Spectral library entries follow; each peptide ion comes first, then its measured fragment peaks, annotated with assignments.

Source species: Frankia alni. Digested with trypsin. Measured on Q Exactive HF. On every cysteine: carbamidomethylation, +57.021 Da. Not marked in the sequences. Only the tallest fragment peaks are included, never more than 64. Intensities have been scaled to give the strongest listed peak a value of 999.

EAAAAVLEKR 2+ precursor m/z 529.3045
BEGIN PEAKS
437.225 : 999;
86.097 : 602 (L/I immonium);
129.102 : 559;
715.443 : 484 (y6);
644.410 : 416 (y5);
545.338 : 367 (y4);
175.119 : 360 (y1);
84.082 : 327 (K-NH3 immonium);
173.092 : 291 (a2);
303.214 : 269 (y2);
325.150 : 261 (b4-H2O);
428.220 : 255;
786.481 : 242 (y7);
857.521 : 224 (y8);
110.072 : 223;
201.087 : 222 (b2);
147.113 : 210;
520.293 : 208 (parent-H2O²⁺);
254.113 : 183 (b3-H2O);
776.386 : 180;
429.265 : 164 (y8²⁺);
272.125 : 154 (b3);
155.081 : 106;
740.412 : 103;
873.441 : 100;
185.129 : 98;
620.308 : 97;
396.186 : 97 (b5-H2O);
673.356 : 93;
120.081 : 85;
130.087 : 84;
218.149 : 79;
432.255 : 78 (y3);
157.133 : 76;
358.224 : 72 (y6²⁺);
489.277 : 69;
115.087 : 69 (int. AA-CO);
393.746 : 69 (y7²⁺);
143.082 : 67 (int. AA);
102.055 : 66 (a1);
214.119 : 63 (int. AAA);
226.119 : 62;
215.900 : 61;
390.861 : 57;
107.718 : 57
END PEAKS
ID confidence: 99%

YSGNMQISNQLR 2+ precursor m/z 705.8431
BEGIN PEAKS
617.336 : 999 (y5);
858.479 : 715 (y7);
730.420 : 698 (y6);
136.076 : 603 (Y immonium);
129.102 : 571;
1093.492 : 423;
175.118 : 337 (y1);
226.118 : 337;
240.134 : 333;
989.520 : 305 (y8);
1160.579 : 256 (y10);
223.107 : 255 (a2);
204.134 : 248;
962.469 : 235;
928.974 : 185;
229.093 : 184;
251.102 : 178 (b2);
530.303 : 168 (y4);
619.987 : 164;
619.656 : 158;
780.376 : 143;
841.461 : 138 (y7-NH3);
288.205 : 137 (y2);
547.253 : 132;
318.114 : 132;
1094.509 : 131;
246.157 : 128;
816.432 : 123;
259.106 : 121 (int. SGN);
422.170 : 118 (b4);
147.113 : 118;
534.344 : 111;
290.115 : 110 (b3-H2O);
377.148 : 108;
477.212 : 103;
171.077 : 100;
553.214 : 99 (b5);
1247.645 : 98;
427.223 : 97;
1061.547 : 95;
929.990 : 94;
222.125 : 94;
956.469 : 92;
390.145 : 92 (int. SGNM);
673.812 : 90;
905.462 : 89;
416.266 : 88 (y3);
620.329 : 87;
405.144 : 86 (b4-NH3);
481.739 : 85;
355.163 : 83;
683.399 : 72;
1248.632 : 53;
508.187 : 51;
328.163 : 51;
842.422 : 51;
233.094 : 50 (b2-H2O);
1132.571 : 50;
178.086 : 50;
996.446 : 49;
1103.580 : 49 (y9);
279.136 : 48;
1067.492 : 48;
909.409 : 44
END PEAKS
ID confidence: 99%

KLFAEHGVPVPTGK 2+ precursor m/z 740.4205
BEGIN PEAKS
402.235 : 999 (y4);
1078.604 : 577 (b10);
882.483 : 354 (b8);
598.357 : 314 (y6);
129.102 : 297 (y1-H2O);
204.135 : 223 (y2);
299.063 : 179;
619.830 : 169 (y12²⁺);
384.225 : 156 (y4-H2O);
891.507 : 140 (y9);
359.029 : 114;
726.399 : 111 (b6);
754.447 : 99 (y8);
1238.661 : 94 (y12);
490.274 : 92 (b9²⁺);
731.916 : 91 (parent-NH3²⁺);
1091.591 : 87 (y11);
167.056 : 83;
589.337 : 81 (b5);
305.182 : 81 (y3);
641.308 : 49;
1050.617 : 47 (a10);
402.293 : 42;
837.433 : 42;
731.415 : 42 (parent-H2O²⁺);
186.124 : 41 (y2-H2O);
783.420 : 40 (b7);
287.171 : 39 (y3-H2O);
315.168 : 38;
242.185 : 37 (b2);
239.098 : 37;
199.108 : 36 (int. PT);
854.488 : 35 (a8);
147.113 : 34 (y1);
676.369 : 32 (y13²⁺);
441.743 : 31 (b8²⁺);
107.713 : 30;
415.035 : 30;
1020.549 : 28 (y10);
864.471 : 27 (b8-H2O);
274.141 : 25;
366.218 : 24;
446.755 : 24
END PEAKS
ID confidence: 99%

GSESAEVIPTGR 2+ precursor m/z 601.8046
BEGIN PEAKS
430.241 : 999 (y4);
771.434 : 638 (y7);
543.324 : 478 (y5);
642.391 : 428 (y6);
258.145 : 380;
648.312 : 372;
129.102 : 361;
929.503 : 327 (y9);
719.344 : 315;
842.474 : 302 (y8);
847.444 : 286;
916.450 : 266;
458.729 : 262;
787.453 : 237;
175.119 : 214 (y1);
102.055 : 212 (E immonium);
187.106 : 183;
86.097 : 155 (L/I immonium);
145.060 : 146 (b2);
298.139 : 144;
256.093 : 143 (b3-H2O);
159.112 : 132;
127.050 : 130 (b2-H2O);
201.123 : 129 (int. EV-CO);
732.357 : 127;
819.393 : 113;
1017.540 : 103;
786.445 : 98;
413.214 : 97 (y4-NH3);
394.227 : 94;
316.150 : 94;
199.071 : 90 (int. SE-H2O);
143.118 : 89;
946.504 : 88;
788.444 : 83;
217.082 : 52 (int. SE);
136.075 : 51;
329.218 : 49;
173.129 : 48;
274.103 : 47 (b3);
509.275 : 47;
430.178 : 46;
130.050 : 46;
414.161 : 45 (b5-H2O);
147.113 : 44;
556.343 : 43;
361.133 : 42 (b4);
661.325 : 42;
229.119 : 42 (int. EV);
159.076 : 41 (int. SA);
642.278 : 41 (b7-H2O);
232.140 : 40 (y2);
228.170 : 40;
130.065 : 39;
260.139 : 38;
201.087 : 38 (int. AE);
561.213 : 36 (b6);
250.081 : 36;
159.091 : 36;
357.215 : 35;
525.189 : 35;
543.227 : 35;
590.287 : 34;
442.191 : 34
END PEAKS
ID confidence: 99%

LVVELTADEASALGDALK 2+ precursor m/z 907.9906
BEGIN PEAKS
1261.629 : 999 (y13);
213.160 : 925 (b2);
1160.577 : 766 (y12);
1089.546 : 681 (y11);
185.165 : 669 (a2);
129.103 : 548 (y1-H2O);
229.118 : 483 (int. VE);
1374.715 : 454 (y14);
178.053 : 445;
441.271 : 429 (b4);
503.283 : 404 (y5);
774.441 : 404 (y8);
816.397 : 380;
210.025 : 364;
1289.679 : 354;
175.119 : 354;
845.478 : 350 (y9);
136.076 : 327;
974.520 : 311 (y10);
1503.763 : 307 (y15);
1382.749 : 303;
1161.566 : 297;
342.204 : 297 (int. VEL);
897.469 : 294;
312.230 : 271 (b3);
147.112 : 248 (y1);
201.123 : 242 (int. VE-CO);
970.455 : 237;
616.367 : 236 (y6);
915.457 : 229;
215.139 : 228 (int. LT);
1115.560 : 222;
1046.563 : 215;
1504.741 : 208;
1325.708 : 205;
1602.812 : 190 (y16);
969.456 : 188;
197.128 : 177 (int. LT-H2O);
331.233 : 176 (y3);
216.097 : 173;
334.175 : 173;
899.460 : 165;
1430.731 : 165;
1028.524 : 164;
1288.673 : 160;
243.133 : 157 (int. EL);
1445.765 : 151;
200.140 : 149;
130.086 : 145 (y1-NH3);
735.367 : 143;
270.180 : 141;
687.402 : 139 (y7);
185.128 : 138 (int. AL);
211.145 : 138;
1045.566 : 134;
273.121 : 131;
183.149 : 129;
302.571 : 128;
199.179 : 126;
846.467 : 123;
260.197 : 118 (y2);
455.288 : 117;
473.275 : 114;
227.175 : 83
END PEAKS
ID confidence: 99%